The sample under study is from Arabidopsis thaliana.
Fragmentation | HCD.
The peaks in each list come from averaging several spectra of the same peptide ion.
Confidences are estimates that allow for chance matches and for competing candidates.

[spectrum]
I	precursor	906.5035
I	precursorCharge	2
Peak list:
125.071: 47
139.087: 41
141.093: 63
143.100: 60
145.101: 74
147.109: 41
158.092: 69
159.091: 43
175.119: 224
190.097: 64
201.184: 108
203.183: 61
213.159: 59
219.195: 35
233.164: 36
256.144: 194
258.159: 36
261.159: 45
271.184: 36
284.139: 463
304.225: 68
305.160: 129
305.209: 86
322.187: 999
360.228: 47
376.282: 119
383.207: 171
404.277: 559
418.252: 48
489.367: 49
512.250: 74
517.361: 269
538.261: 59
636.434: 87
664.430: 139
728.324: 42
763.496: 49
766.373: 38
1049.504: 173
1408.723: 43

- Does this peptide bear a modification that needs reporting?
  Yes, the following: an iTRAQ 8-plex tag on the N-terminus.

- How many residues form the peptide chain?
  Length: 12 residues.

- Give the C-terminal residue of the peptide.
  Arginine, R.

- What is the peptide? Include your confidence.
  [+304.2054]-VLFVPWVETDFR (0.99)

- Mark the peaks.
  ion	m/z
y2	322.19
b1	404.28
int PW	284.14
b2	517.36
y1	175.12
int PW-CO	256.14
y8	1049.50
int VPW	383.21
b3	664.43
y2-NH3	305.16
a1	376.28
a3	636.43
cleaved tag	305.21
int PWVE	512.25
y1-NH3	158.09
y4	538.26
a2	489.37
b4	763.50
int LFV	360.23
int LF	261.16
y11	1408.72
immonium W	159.09
int PWVETD	728.32
y6	766.37
int LF-CO	233.16

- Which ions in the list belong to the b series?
  b1, b2, b3 and b4.

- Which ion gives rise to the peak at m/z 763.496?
  For m/z 763.496, the assignment is b4: the first 4 residues (VLFV), charge 1+.

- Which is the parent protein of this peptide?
  Cytochrome b6-f complex iron-sulfur subunit, chloroplastic (petC, Q9ZR03), residues 210 to 221.

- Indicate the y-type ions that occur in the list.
  y1, y2, y4, y6, y8 and y11.